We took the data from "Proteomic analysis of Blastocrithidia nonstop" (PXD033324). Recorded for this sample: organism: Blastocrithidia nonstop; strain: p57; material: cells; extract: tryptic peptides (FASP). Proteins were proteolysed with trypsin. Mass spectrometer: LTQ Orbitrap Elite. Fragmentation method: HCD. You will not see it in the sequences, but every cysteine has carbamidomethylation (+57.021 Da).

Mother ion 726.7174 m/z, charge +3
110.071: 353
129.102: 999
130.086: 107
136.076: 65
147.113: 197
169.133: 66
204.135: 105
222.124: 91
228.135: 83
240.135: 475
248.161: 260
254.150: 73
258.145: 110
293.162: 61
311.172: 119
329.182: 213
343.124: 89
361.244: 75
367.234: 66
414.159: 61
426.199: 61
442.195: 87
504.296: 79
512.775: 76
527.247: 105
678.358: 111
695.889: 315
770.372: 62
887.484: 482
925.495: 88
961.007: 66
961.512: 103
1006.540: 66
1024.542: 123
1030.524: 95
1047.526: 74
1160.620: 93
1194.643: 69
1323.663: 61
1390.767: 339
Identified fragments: 147.113 is y1 +K | 248.161 is y2 +T | 361.244 is y3 +I | 887.484 is y8 | 1024.542 is y9 +H | 512.775 is y9^2 | 925.495 is y18^2 | 961.007 is y19^2 +A | 258.145 is b2 +EK | 329.182 is b3 +A | 129.102 is y1-H2O | 130.086 is y1-NH3 | 1006.540 is y9-H2O | 240.135 is b2-H2O | 311.172 is b3-H2O | 426.199 is b4-H2O | 254.150 is int(PVG) | 527.247 is int(PSNVE) | 110.071 is immonium H | 961.512 is y19^2 iso1
Potential peptides: {"EKAN(deam)GTTVPVGVHPSNVEITK": "60%", "EKANGSTVPVGIHPSNVEITK selected as M+1": "20%"}
Different peptides fit this precursor.
Precursor neutral mass: 2177.130 Da